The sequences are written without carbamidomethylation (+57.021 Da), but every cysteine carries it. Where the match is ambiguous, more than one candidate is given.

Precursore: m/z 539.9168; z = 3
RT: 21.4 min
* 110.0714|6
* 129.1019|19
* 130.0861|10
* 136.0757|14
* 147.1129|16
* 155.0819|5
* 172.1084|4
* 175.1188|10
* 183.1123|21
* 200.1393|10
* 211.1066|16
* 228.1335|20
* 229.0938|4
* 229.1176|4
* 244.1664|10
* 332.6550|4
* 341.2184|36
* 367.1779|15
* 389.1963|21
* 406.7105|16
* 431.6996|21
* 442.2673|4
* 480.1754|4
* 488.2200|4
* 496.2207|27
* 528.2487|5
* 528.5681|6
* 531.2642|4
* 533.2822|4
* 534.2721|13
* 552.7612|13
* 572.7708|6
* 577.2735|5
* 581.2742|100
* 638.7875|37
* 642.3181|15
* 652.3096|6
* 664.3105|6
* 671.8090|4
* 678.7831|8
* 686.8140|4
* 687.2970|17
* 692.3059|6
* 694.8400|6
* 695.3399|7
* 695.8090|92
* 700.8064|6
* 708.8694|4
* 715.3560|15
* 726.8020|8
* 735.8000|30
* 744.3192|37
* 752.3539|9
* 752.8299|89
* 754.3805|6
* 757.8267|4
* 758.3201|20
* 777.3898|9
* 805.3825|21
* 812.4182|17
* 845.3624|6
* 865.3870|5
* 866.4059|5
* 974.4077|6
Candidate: LNNDGLEEARNCGR (0.99)
PTMs: only the fixed ones
Molecular formula: C62H104N24O25S
Calculated monoisotopic mass: 1616.7325 Da
Precursor mass error: -2.4 ppm
Matched intensity: 53%
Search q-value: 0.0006
Source protein: Bisphosphoglycerate mutase (Bpgm, P15327)
Protein positions: 30-43
Observed mass: 1616.729 Da
Interpreted peaks:
  175.1188 y1 +R
  367.1779 y6(2+)
  431.6996 y7(2+) +E
  496.2207 y8(2+) +E
  552.7612 y9(2+) +L
  581.2742 y10(2+) +G
  638.7875 y11(2+) +D
  695.8090 y12(2+) +N
  752.8299 y13(2+) +N
  228.1335 b2 +LN
  845.3624 y7-17
  974.4077 y8-17
  687.2970 y12-17(2+)
  744.3192 y13-17(2+)
  211.1066 b2-17
  200.1393 a2
  229.0938 int. NN

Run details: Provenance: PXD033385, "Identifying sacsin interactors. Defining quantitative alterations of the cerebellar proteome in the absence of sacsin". The study's record names Homo sapiens and Mus musculus. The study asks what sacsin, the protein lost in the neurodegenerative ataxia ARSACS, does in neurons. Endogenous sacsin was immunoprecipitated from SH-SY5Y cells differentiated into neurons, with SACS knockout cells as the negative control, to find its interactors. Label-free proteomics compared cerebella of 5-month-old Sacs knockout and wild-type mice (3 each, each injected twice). Experimental condition: strain: C57BL/6; material: cerebellum; genotype: wild type; extract: whole tissue lysate (8 M urea); method: Orbitrap Exploris 480. Proteins were digested with trypsin. Peptides were fragmented with HCD.